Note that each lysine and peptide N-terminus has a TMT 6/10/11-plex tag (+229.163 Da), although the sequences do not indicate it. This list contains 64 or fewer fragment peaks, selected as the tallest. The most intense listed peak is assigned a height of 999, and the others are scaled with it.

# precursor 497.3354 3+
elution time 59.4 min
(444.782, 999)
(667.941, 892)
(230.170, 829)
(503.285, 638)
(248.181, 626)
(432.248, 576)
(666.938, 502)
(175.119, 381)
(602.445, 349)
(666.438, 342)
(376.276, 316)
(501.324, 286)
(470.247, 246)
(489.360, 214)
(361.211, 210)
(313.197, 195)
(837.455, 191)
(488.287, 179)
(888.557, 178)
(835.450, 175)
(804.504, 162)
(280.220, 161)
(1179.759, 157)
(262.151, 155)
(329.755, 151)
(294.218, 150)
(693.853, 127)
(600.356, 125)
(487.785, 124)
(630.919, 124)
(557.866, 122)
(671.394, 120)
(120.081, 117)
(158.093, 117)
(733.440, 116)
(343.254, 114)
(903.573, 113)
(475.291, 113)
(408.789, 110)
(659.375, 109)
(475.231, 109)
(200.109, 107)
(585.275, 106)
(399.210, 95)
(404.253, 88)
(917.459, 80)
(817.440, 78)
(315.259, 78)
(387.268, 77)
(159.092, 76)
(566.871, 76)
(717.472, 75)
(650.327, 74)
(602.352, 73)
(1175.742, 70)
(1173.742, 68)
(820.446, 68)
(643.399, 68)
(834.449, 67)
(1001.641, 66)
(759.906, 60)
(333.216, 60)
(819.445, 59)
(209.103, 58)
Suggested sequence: KVSDLLK, moderate / KVSDLIK, very weak
These differ only by I and L, which have the same mass.
Peak identities, taking the likeliest candidate:
m/z 230.170: cleaved tag
m/z 294.218: b1²⁺
m/z 376.276: y1
m/z 387.268: b3²⁺
m/z 444.782: b4²⁺
m/z 489.360: y2
m/z 501.324: b5²⁺
m/z 557.866: b6²⁺
m/z 602.445: y3
m/z 717.472: y4
m/z 804.504: y5
m/z 888.557: b4
m/z 903.573: y6
m/z 1001.641: b5

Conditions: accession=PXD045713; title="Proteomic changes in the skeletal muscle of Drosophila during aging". The sample comes from Drosophila melanogaster. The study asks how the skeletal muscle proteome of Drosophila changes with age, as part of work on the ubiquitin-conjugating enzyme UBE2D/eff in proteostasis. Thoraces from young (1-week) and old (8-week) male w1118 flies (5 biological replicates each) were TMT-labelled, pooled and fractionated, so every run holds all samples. Sample details: run type: fraction series; strain: w1118; material: thorax (skeletal muscle), male; mixed conditions: age 1 week and 8 weeks; fraction: 10. The peptides result from digestion with trypsin. Measured on Orbitrap Fusion (HCD).